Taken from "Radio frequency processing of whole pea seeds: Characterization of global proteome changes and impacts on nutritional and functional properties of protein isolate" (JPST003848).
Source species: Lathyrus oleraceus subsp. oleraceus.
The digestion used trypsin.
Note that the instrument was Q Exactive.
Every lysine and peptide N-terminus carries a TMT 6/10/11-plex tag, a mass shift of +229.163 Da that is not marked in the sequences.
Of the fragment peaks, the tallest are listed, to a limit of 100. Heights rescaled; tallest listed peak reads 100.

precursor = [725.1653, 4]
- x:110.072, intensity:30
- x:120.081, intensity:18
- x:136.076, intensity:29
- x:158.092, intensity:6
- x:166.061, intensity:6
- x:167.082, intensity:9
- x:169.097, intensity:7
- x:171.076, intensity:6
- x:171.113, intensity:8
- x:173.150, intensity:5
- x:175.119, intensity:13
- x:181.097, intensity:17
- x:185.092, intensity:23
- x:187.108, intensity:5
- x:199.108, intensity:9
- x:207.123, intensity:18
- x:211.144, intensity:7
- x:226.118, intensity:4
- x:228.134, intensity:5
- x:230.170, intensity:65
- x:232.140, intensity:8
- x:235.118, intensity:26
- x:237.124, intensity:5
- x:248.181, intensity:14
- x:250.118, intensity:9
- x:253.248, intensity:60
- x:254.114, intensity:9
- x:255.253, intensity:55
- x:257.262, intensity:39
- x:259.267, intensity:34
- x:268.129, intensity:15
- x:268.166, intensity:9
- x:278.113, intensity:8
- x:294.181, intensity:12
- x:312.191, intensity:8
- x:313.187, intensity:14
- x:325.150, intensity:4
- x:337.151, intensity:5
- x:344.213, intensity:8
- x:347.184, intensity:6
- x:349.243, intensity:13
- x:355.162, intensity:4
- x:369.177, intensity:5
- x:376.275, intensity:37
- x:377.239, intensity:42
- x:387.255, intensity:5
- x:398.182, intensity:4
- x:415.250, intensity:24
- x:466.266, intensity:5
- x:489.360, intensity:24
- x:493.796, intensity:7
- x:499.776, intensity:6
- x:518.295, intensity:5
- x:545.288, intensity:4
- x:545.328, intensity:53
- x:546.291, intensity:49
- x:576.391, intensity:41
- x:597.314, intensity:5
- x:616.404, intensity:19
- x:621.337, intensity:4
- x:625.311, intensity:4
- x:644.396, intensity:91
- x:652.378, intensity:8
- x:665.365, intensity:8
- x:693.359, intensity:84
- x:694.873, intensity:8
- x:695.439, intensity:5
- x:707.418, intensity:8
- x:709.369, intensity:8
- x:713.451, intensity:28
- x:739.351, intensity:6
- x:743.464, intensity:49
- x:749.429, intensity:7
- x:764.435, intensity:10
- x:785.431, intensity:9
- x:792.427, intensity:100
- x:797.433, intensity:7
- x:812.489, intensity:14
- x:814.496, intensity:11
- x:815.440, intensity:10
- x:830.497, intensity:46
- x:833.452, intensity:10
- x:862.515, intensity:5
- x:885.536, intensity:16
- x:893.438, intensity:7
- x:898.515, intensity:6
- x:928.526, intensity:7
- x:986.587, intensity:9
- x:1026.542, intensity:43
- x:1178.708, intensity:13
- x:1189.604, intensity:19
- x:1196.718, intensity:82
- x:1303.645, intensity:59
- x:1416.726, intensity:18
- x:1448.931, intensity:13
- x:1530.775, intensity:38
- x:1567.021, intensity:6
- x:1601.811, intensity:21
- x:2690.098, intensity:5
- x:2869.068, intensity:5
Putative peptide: FPAVVSPSTTSSPTLPLTATHSIK [99%]
Elemental formula: C126[13C]8H219N29[15N]2O39
Precursor mass error: +0.2 ppm
Share of listed intensity explained: 39%
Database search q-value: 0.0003
Protein match: TauD/TfdA-like domain-containing protein (KIW84_058132, A0A9D4X470)
Taxon: Pisum sativum
Precursor neutral mass: 2896.632 Da
Residues whose order the peaks leave open: P2-A3, P7-L15, P16-L17
Fragment annotation: 110.072: immonium H | 120.081: immonium F | 230.170: intact tag | 268.166: internal PAV | 294.181: internal PTL-18 | 312.191: internal PTL | 349.243: a(1) | 376.275: y(1) | 377.239: b(1) | 489.360: y(2) | 493.796: y(7)(2+) | 545.328: b(3) | 576.391: y(3) | 616.404: a(4) | 621.337: internal PLTATH | 644.396: b(4) | 695.439: y(4)-18 | 713.451: y(4) | 743.464: b(5) | 812.489: b(6)-18 | 814.496: y(5) | 830.497: b(6) | 885.536: y(6) | 986.587: y(7) | 1178.708: y(9)-18 | 1196.718: y(9)